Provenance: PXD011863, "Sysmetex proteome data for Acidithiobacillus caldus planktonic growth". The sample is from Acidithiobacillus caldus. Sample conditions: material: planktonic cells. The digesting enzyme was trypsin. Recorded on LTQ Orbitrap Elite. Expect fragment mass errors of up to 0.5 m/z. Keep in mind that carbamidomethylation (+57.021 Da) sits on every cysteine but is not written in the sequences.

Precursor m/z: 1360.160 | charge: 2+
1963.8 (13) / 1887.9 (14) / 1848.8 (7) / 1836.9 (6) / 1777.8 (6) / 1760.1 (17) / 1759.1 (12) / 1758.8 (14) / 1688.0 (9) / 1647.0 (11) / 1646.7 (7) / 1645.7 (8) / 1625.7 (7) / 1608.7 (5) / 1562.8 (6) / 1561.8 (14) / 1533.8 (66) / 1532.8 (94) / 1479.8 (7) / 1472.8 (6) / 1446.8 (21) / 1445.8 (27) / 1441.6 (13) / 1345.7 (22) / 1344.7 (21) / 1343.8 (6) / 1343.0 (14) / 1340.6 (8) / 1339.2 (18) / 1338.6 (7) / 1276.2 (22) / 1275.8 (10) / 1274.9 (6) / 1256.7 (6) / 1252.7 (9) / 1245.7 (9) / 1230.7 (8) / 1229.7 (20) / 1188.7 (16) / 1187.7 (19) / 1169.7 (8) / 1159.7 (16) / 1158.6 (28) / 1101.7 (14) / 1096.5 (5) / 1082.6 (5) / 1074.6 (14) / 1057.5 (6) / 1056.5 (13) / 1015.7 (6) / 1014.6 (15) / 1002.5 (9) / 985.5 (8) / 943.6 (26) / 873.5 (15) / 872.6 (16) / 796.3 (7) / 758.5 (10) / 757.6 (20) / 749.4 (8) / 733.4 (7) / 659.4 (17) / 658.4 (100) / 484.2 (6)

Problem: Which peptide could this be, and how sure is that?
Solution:
* SMQVGDTLELLSTDAGSAADVPEWVK	0.99

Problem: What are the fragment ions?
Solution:
y5: 658.4
y5 13C: 659.4
y6: 757.6
y6 13C: 758.5
y7: 872.6
y8: 943.6
y9: 1014.6
y9 13C: 1015.7
b10-H2O: 1056.5
b10: 1074.6
y10: 1101.7
y11: 1158.6
b11-H2O: 1169.7
b11: 1187.7
b11 13C: 1188.7
y12: 1229.7
y12 13C: 1230.7
b12-H2O: 1256.7
b12: 1274.9
y13: 1344.7
y13 13C: 1345.7
y14: 1445.8
y14 13C: 1446.8
b14-H2O: 1472.8
y15: 1532.8
y15 13C: 1533.8
b15: 1561.8
b15 13C: 1562.8
y16: 1645.7
y16 13C: 1646.7
y17: 1759.1
y18: 1887.9

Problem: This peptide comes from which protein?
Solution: UPF0033 domain-containing protein (BAE27_14025, A0A1E7YZP9), residues 26 to 51.

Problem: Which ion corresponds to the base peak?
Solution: The ion y5 gives the peak at m/z 658.4; it corresponds to the last 5 residues (PEWVK), charge 1+.

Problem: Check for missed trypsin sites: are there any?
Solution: It has none.

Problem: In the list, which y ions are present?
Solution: y5, y6, y7, y8, y9, y10, y11, y12, y13, y14, y15, y16, y17 and y18.